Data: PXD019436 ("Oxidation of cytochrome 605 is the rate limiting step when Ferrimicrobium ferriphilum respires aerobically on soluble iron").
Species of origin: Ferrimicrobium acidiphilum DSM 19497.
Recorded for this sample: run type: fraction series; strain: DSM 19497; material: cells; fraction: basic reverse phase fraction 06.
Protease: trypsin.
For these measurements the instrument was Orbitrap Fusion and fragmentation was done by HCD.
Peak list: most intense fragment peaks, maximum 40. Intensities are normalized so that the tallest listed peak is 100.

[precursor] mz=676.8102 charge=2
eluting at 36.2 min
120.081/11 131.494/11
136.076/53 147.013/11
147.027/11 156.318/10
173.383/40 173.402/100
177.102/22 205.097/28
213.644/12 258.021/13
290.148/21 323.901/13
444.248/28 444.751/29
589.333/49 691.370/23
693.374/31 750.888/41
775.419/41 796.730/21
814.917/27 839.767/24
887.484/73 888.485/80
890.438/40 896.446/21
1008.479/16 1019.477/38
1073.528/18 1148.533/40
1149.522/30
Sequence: GFEEDWSVIDR - firm
PTMs: none
Formula: C60H85N15O21
Calculated mass: 1351.6044 Da
Mass error: +1.0 ppm
Protein: tRNA pseudouridine synthase A (truA, A0A0D8FX01)
Position in protein: 270-280
Organism: Ferrimicrobium acidiphilum
Neutral mass: 1351.606 Da
Order not fixed by the main ion series: G1-F2, S7-I9, D10-R11
Peak annotations:
m/z 120.081: imm. F
m/z 177.102: a2
m/z 205.097: b2
m/z 290.148: y2
m/z 589.333: y5
m/z 775.419: y6
m/z 890.438: y7
m/z 1019.477: y8
m/z 1148.533: y9